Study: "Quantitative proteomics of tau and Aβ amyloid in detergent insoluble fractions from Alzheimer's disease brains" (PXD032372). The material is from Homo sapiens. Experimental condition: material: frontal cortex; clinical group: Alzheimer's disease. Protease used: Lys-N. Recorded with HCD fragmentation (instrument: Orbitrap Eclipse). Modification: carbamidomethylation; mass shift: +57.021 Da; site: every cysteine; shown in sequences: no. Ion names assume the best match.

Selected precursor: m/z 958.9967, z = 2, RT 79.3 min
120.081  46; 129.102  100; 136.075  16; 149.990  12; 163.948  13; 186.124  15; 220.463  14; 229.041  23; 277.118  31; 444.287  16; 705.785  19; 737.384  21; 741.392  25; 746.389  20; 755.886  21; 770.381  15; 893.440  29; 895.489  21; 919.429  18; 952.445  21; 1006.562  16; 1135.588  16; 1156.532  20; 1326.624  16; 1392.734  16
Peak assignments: {"120.081": "Imm-F", "444.287": "b4", "746.389": "b14-H2O++", "893.440": "b16++", "1006.562": "b9", "1135.588": "b10", "1326.624": "y12"}
Leading candidate: KTTIFTDAKESSTVFEL, high
Modifications: none | Molecular formula: C86H137N19O30 | Theoretical neutral mass: 1915.9779 Da | Intensity explained: 28% | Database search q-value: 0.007 | Protein match: Elongin-B (ELOB, Q15370) | Protein's organism: Homo sapiens | Order taken from the database: K1-I4, T6-K9, S11-E16